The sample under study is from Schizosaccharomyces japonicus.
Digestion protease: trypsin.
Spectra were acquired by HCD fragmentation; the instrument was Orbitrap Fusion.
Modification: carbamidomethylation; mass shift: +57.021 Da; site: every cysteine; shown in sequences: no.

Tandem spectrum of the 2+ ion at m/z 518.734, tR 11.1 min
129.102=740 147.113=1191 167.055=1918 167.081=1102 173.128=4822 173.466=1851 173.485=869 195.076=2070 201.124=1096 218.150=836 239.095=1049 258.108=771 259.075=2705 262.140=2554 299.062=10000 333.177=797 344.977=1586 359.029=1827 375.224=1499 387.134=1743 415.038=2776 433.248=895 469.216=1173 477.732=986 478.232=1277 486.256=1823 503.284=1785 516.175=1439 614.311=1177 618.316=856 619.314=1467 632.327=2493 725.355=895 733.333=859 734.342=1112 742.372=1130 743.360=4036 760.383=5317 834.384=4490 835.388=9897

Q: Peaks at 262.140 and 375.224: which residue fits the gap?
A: The observed gap, 113.084, agrees with the residue mass of leucine or isoleucine (L/I), 113.084.

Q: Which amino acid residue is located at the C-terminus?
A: Lysine (K).

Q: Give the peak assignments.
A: y1 147.11, y2 262.14, y3 375.22, y4 503.28, y5 632.33, y6 760.38, y1-H2O 129.10, y4-NH3 486.26, y5-H2O 614.31, y6-H2O 742.37, y6-NH3 743.36, b2-H2O 259.08, b3-H2O 387.13, b4-H2O 516.18

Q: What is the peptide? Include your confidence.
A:
* EM[Oxidation]QEQLDK 99%

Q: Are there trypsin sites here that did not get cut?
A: Missed sites: 0.

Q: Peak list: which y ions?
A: y1, y2, y3, y4, y5 and y6.